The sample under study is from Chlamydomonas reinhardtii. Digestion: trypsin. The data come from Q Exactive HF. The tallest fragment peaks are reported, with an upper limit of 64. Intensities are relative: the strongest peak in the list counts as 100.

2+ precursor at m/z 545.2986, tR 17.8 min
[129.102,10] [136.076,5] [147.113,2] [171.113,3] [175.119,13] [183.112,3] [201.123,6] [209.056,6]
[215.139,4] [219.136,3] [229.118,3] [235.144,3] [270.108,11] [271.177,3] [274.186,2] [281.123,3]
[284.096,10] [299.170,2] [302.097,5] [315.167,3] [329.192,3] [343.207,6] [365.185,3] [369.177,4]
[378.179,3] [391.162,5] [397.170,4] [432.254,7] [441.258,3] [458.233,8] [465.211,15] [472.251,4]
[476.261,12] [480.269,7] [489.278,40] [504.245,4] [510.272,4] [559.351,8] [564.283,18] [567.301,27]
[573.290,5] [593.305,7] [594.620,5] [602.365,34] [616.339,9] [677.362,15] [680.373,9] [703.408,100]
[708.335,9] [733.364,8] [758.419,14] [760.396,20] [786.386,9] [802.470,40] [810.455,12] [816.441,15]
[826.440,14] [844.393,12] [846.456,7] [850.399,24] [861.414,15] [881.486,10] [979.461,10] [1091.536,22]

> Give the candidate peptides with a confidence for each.
ASEVTLGGSIR
Match confidence: almost certain
Other contenders: none

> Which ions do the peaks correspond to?
y1 175.12, b3-H2O 270.11, y2-NH3 271.18, LGGS internal 315.17, y7-H2O²⁺ 343.21, b4-H2O 369.18, y4 432.25, y5-NH3 472.25, y5 489.28, y6 602.37, y7 703.41, y8 802.47

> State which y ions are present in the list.
y1, y4, y5, y6, y7 and y8.